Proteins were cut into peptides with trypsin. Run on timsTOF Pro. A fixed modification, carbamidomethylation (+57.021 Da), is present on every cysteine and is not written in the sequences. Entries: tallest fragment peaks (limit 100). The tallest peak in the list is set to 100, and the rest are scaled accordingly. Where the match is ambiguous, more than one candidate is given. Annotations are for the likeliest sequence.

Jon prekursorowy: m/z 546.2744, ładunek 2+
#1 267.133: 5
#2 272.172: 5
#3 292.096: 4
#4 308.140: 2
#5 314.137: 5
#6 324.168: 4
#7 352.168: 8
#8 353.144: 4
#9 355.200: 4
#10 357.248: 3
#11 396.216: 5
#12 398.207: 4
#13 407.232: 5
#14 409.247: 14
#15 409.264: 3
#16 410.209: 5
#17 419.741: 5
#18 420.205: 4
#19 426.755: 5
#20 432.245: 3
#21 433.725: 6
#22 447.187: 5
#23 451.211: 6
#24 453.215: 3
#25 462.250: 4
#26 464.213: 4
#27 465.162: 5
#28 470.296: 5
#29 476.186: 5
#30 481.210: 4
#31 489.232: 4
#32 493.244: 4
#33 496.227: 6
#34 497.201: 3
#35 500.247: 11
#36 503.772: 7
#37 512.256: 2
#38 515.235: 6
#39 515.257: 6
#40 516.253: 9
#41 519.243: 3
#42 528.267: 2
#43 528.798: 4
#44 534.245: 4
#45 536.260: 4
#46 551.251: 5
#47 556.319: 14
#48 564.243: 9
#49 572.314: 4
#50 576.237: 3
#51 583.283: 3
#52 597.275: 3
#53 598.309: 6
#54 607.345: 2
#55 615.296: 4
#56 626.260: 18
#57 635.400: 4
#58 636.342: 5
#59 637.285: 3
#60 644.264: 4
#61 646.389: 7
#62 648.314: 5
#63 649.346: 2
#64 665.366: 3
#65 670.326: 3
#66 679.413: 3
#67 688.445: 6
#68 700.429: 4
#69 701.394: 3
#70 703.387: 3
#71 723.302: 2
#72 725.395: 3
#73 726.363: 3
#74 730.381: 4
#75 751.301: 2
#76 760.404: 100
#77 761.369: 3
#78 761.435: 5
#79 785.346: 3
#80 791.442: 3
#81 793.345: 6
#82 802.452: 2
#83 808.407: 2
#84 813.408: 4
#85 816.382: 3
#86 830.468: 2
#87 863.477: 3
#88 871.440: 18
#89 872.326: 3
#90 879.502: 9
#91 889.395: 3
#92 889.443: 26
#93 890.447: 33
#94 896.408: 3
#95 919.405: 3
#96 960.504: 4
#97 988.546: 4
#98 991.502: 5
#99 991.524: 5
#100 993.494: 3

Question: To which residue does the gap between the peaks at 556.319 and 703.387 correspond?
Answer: A difference of 147.068 is observed; it matches phenylalanine (F), residue mass 147.068.

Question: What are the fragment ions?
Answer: 409.247 y3 +YVK | 556.319 y4 +F | 703.387 y5 +F | 760.404 y6 +G | 889.443 y7 +E | 871.440 y7-18 | 314.137 b3-18 | 352.168 internal GFF | 410.209 internal FYV | 481.210 internal EGFF | 515.235 internal GFFY

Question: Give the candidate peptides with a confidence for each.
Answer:
#1 TTEGFFYVK | firm

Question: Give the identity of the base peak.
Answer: m/z 760.404: y6, the last 6 residues (GFFYVK), charge 1+.